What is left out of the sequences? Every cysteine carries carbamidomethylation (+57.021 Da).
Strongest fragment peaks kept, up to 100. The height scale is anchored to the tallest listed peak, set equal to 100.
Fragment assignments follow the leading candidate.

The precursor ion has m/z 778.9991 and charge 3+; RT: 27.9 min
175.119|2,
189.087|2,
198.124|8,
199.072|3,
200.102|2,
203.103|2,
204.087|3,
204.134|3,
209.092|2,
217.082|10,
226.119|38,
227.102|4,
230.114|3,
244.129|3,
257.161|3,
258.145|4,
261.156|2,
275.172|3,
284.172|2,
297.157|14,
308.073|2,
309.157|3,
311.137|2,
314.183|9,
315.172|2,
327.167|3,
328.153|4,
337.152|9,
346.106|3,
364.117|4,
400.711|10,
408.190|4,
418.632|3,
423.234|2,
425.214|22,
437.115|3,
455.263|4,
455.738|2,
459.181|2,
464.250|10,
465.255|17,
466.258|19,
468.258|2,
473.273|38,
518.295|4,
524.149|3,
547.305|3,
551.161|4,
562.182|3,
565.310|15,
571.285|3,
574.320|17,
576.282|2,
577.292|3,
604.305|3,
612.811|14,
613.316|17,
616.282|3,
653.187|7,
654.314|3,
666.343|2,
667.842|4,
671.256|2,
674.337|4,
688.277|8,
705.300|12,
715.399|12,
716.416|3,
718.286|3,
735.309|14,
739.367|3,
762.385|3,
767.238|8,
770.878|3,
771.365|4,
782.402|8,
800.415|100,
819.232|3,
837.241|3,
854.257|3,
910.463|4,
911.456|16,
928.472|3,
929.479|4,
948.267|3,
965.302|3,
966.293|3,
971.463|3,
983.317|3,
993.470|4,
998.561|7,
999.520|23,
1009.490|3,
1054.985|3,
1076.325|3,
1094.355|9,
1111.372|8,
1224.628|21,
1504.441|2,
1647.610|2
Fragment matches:
275.172 y2 +QK
473.273 y4 +PT
574.320 y5 +T
800.415 y7 +PE
400.711 y7 2+
928.472 y8 +Q
999.520 y9 +A
1224.628 y11 +PQ
612.811 y11 2+
217.082 b2 +SE
364.117 b3 +M[Oxidation]
524.149 b4 +C
653.187 b5 +E
767.238 b6 +N
854.257 b7 +S
983.317 b8 +E
1111.372 b9 +Q
257.161 y2-H2O
258.145 y2-NH3
455.263 y4-H2O
782.402 y7-H2O
910.463 y8-H2O
911.456 y8-NH3
455.738 y8-H2O 2+
604.305 y11-NH3 2+
667.842 y12-H2O 2+
199.072 b2-H2O
346.106 b3-H2O
837.241 b7-NH3
965.302 b8-H2O
966.293 b8-NH3
1094.355 b9-NH3
189.087 a2
198.124 internal QP-CO
200.102 internal QA
209.092 internal PE-H2O
226.119 internal QP
227.102 internal PE
230.114 internal TQ
297.157 internal PQA
308.073 internal M[Oxidation]C
309.157 internal PTQ-H2O
327.167 internal PTQ
328.153 internal PET
425.214 internal QPQA
437.115 internal EM[Oxidation]C
459.181 internal NSEQ
551.161 internal M[Oxidation]CEN
654.314 internal PETPTQ
613.316 y11 2+ iso1
Sequence: SEM[Oxidation]CENSEQPQAQPETPTQK (very strong)
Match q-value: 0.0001 | Residues the ladder does not order: S1-E2, P10-Q11, P14-E15, P17-T18, Q19-K20

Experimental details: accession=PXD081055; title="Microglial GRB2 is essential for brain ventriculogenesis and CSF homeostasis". This one is from Mus musculus. The sample: material: whole brain; genotype: wild type (Grb2 fl/fl control). For digestion, trypsin was used. Measured on Q Exactive Plus (HCD).